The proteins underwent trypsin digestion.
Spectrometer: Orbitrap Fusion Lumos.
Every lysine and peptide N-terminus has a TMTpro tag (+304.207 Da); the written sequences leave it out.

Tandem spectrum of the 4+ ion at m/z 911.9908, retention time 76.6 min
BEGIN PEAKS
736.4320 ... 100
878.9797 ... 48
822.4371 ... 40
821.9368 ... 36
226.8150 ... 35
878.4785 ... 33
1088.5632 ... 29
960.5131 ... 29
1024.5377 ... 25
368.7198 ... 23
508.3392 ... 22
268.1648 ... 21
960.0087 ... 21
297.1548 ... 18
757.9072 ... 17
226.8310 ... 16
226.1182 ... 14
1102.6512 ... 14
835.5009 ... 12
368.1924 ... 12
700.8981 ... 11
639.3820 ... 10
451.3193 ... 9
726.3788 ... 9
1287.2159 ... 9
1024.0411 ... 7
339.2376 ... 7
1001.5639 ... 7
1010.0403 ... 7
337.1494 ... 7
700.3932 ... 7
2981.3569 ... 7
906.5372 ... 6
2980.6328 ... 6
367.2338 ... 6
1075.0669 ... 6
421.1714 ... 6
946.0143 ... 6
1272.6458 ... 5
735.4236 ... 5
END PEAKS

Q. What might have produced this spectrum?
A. LARPGSDVALDDQLYQEPQAAPVAVPMGK 0.99

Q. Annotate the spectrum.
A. y1+ = 451.3193, y2+ = 508.3392, y3+ = 639.3820, y4+ = 736.4320, y4++ = 368.7198, y5+ = 835.5009, y6+ = 906.5372, y8+ = 1102.6512, y12++ = 735.4236, b7+ = 1001.5639, b11++ = 700.3932, b12++ = 757.9072, b13++ = 821.9368, b14++ = 878.4785, b15++ = 960.0087, b16++ = 1024.0411, b17++ = 1088.5632, internal PQ = 226.1182, internal APV = 268.1648, internal PQA = 297.1548, internal PVAV = 367.2338, internal PQAA = 368.1924, internal YQE = 421.1714, b11++ M+1 = 700.8981, b13++ M+1 = 822.4371, b14++ M+1 = 878.9797, b15++ M+1 = 960.5131

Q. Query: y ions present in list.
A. y1, y2, y3, y4, y5, y6, y8 and y12.

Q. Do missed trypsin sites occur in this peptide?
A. No, none.

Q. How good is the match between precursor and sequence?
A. -5.2 ppm, based on a calculated m/z of 911.9955.